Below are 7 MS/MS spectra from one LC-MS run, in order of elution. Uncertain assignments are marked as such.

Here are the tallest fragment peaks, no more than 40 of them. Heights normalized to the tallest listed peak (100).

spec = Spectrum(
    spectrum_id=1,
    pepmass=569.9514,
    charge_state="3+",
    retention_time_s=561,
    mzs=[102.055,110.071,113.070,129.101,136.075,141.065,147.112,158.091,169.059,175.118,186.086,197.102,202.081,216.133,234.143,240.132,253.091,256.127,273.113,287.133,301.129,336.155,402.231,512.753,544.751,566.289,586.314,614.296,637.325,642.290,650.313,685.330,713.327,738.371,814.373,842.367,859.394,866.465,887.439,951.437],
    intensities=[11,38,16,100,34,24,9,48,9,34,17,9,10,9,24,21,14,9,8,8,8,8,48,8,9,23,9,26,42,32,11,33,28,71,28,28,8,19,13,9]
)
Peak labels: y1+ 175.118, y4+ 566.289, y5+ 637.325, y6+ 738.371, y7+ 866.465, b8+ 642.290, b9+ 713.327, b10+ 842.367, y1-NH3+ 158.091, y2-NH3+ 287.133, b2-NH3+ 197.102, a8+ 614.296, a9+ 685.330, a10+ 814.373, int. GGA 186.086, int. TAY 336.155, imm. E 102.055, imm. Y 136.075
Possible peptides:
* GRDGGAGAAEKTAYVER (good)
Monoisotopic mass: 1706.8336 Da | Backbone bonds with an ion: 7 of 16 | From protein: Small ribosomal subunit protein uS5 (rpsE, P46790) | Residues: 21-37 | Residues the ladder does not order: G1-A8, Y14-E16

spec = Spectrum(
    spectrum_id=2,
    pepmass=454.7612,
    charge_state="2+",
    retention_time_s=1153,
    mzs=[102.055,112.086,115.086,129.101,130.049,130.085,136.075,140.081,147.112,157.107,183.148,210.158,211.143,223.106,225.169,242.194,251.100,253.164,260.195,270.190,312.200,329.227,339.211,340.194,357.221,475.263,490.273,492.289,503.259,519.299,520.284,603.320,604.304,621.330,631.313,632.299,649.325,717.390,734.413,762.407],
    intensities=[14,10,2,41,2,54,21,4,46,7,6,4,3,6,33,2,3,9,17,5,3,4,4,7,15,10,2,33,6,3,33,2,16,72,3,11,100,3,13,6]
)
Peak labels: y1+ 147.112, y2+ 260.195, b2+ 270.190, b3+ 357.221, b4+ 520.284, b5+ 649.325, b6+ 762.407, y1-H2O+ 129.101, y1-NH3+ 130.085, b2-NH3+ 253.164, b3-H2O+ 339.211, b3-NH3+ 340.194, b4-NH3+ 503.259, b5-H2O+ 631.313, b5-NH3+ 632.299, a2+ 242.194, a3+ 329.227, a4+ 492.289, a5+ 621.330, a6+ 734.413, int. SY-CO 223.106, int. SY 251.100, imm. E 102.055, imm. R-NH3 112.086, imm. Y 136.075
Possible peptides:
* RLSYEIK (firm)
Monoisotopic mass: 907.5127 Da | Backbone bonds with an ion: 5 of 6 | From protein: Small ribosomal subunit protein bS6 (rpsF, Q9X8U2) | Residues: 47-53 | Residues the ladder does not order: R1-L2

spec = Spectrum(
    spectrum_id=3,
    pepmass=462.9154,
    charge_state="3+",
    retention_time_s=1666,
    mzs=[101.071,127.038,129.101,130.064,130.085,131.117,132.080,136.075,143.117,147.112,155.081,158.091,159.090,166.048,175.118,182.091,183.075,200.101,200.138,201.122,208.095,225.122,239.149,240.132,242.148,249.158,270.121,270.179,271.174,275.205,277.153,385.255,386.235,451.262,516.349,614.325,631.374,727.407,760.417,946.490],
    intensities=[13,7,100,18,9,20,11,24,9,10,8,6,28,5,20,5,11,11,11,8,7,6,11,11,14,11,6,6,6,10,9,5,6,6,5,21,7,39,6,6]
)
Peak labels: y1+ 147.112, y2+ 275.205, y4+ 516.349, y5+ 631.374, y6+ 760.417, y7+ 946.490, b2+ 242.148, y1-H2O+ 129.101, y1-NH3+ 130.085, y3-H2O+ 385.255, y3-NH3+ 386.235, b2-NH3+ 225.122, imm. Q 101.071, imm. W 159.090
Possible peptides:
* LQAQWEDIQKK (firm)
Monoisotopic mass: 1385.7303 Da | Backbone bonds with an ion: 7 of 10 | From protein: Ribonuclease E (SCO2599, Q9L1H8) | Residues: 744-754 | Residues the ladder does not order: L1-Q2, A3-Q4, I8-Q9

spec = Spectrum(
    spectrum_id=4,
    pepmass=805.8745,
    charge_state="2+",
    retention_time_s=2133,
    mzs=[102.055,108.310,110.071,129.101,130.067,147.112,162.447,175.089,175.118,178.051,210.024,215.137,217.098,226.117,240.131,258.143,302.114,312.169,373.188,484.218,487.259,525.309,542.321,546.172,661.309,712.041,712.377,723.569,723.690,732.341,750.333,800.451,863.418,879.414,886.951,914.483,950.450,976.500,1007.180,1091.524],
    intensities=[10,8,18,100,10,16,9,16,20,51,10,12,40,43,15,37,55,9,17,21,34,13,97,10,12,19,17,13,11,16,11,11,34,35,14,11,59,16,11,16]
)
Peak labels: b6+ 661.309, b7+ 732.341, b8+ 879.414, b9+ 950.450, a2+ 175.089, imm. E 102.055, imm. H 110.071
Possible peptides:
* MAESNKAFAHYRW (good)
Monoisotopic mass: 1609.7460 Da | Backbone bonds with an ion: 4 of 12 | From protein: Small ribosomal subunit protein uS7 (rspG, Q9L0K4) | Residues: 144-156 | Residues the ladder does not order: M1-K6, H10-W13

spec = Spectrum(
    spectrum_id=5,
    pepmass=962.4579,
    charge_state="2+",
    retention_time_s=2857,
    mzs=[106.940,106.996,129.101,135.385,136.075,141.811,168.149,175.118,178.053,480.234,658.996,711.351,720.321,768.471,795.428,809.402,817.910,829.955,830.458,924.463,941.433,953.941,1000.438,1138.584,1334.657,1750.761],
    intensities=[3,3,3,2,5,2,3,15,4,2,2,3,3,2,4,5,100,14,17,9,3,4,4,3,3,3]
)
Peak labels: y1+ 175.118, y7+ 795.428, y8+ 924.463, y14++ 817.910, b9+ 1000.438, y12-NH3+ 1334.657, y14-NH3++ 809.402, parent-NH3++ 953.941, int. PWGRVD 711.351, imm. Y 136.075
Possible peptides:
* SSDPWGRVDETGTVYVR (good)
Monoisotopic mass: 1922.9123 Da | Backbone bonds with an ion: 4 of 16 | From protein: DUF349 domain-containing protein (SCO1511, Q8CK26) | Residues: 2-18 | Residues the ladder does not order: S1-D3, P4-D9, T11-V16

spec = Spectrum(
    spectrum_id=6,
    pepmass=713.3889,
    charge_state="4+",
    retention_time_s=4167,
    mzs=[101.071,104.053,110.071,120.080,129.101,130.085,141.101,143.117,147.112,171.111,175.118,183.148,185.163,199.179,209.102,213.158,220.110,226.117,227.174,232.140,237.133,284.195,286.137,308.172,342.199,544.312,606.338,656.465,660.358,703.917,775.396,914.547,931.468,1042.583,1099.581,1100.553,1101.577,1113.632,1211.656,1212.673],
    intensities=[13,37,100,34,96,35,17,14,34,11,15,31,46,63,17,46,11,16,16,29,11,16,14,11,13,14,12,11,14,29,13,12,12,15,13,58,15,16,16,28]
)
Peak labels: y1+ 147.112, y6+ 656.465, y13++ 703.917, y1-H2O+ 129.101, y1-NH3+ 130.085, int. GLL 284.195, int. VHA 308.172, imm. Q 101.071, imm. M 104.053, imm. H 110.071
Possible peptides:
* MGNERVTTQNLTVHAVDAEKGLLLIK (tentative)

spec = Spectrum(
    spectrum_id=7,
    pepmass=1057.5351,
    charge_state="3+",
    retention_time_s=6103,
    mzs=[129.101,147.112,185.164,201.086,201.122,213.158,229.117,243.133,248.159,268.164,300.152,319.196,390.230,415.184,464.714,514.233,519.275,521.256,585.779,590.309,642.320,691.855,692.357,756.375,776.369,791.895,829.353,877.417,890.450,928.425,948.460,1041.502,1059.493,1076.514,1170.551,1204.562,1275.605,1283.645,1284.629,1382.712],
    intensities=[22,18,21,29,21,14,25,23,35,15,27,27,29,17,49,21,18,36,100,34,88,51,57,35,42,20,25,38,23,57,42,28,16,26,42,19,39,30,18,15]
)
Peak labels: y1+ 147.112, y2+ 248.159, y3+ 319.196, y4+ 390.230, y5+ 519.275, y6+ 590.309, y8+ 776.369, y9+ 877.417, y10+ 948.460, y11+ 1076.514, y12+ 1204.562, y13+ 1275.605, b5+ 514.233, b8+ 829.353, b8++ 415.184, b9+ 928.425, b9++ 464.714, b10+ 1041.502, b10++ 521.256, b11+ 1170.551, b11++ 585.779, b12+ 1283.645, b12++ 642.320, b13+ 1382.712, b13++ 691.855, b14++ 756.375, b15++ 791.895, y1-H2O+ 129.101, y11-NH3+ 1059.493, b17-NH3++ 890.450, int. VI-CO 185.164, int. EA 201.086, int. TV 201.122, int. VI 213.158, int. VE 229.117, int. IE 243.133, int. VEA 300.152, b13++ isotope 692.357
Possible peptides:
* RGDNAPM(ox)AVIELVEALTVAQQATGEAEAATK (firm)
Monoisotopic mass: 3169.5925 Da | Backbone bonds with an ion: 21 of 30 | From protein: Large ribosomal subunit protein bL17 (rplQ, O86775) | Residues: 104-134 | Residues the ladder does not order: R1-A5, P6-A8, L16-V18, G24-E25

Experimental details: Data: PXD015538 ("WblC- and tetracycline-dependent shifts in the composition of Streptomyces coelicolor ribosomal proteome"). Source organism: Streptomyces coelicolor A3(2). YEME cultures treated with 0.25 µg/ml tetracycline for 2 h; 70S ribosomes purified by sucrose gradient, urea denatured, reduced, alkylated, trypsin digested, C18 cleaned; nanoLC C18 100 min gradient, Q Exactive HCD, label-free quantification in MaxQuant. Sample conditions: strain: A3(2); material: 70S ribosome fraction; genotype: wild type; treatment: untreated. The peptides come from proteins digested with trypsin. Mass spectrometer: Q Exactive. Fragmentation method: HCD.